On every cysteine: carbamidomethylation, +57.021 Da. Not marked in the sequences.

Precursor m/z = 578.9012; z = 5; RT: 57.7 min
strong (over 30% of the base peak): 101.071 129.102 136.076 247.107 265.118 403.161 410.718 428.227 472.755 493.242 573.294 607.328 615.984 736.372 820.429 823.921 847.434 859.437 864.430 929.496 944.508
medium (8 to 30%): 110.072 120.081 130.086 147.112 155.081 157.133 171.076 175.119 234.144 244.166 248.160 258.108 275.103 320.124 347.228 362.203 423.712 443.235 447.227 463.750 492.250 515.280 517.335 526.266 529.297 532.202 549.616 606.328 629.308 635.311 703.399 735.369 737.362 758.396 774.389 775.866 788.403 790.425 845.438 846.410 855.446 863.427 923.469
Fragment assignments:
147.112,y1
234.144,y2
347.228,y3
517.335,y5
703.399,y7
790.425,y8
944.508,y10
472.755,y10++
492.250,b13+++
788.403,b14++
823.921,b15++
549.616,b15+++
859.437,b16++
573.294,b16+++
923.469,b17++
615.984,b17+++
129.102,y1-H2O
130.086,y1-NH3
463.750,y10-H2O++
607.328,b11-NH3++
258.108,int. GEA
101.071,imm(Q)
110.072,imm(H)
Hits: {"AQRPSQVHGLRDETAAQTPGSGEAVLSK": "90%"}
Formula: C120H200N40O43
Source protein: Transport and Golgi organization protein 1 homolog (Mia3, Q8BI84)
Taxon: Mus musculus
Order not fixed by the main ion series: A1-E13, P19-G20, G22-E23, A24-V25
Probably co-isolated: EYQELMNTK (2+, m/z 578.27): y2 248.160, y3 362.203, y4 493.242, y5 606.328, y6 735.369, y7 863.427

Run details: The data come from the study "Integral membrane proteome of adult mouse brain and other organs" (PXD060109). Organism(s): Mus musculus. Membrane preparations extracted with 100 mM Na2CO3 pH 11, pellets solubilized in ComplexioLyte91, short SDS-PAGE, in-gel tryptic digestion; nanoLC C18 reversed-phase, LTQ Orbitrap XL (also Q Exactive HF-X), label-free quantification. Experimental condition: genotype: wild type; material: bladder; extract: integral membrane fraction (carbonate-extracted); time: adult. The proteins underwent trypsin digestion.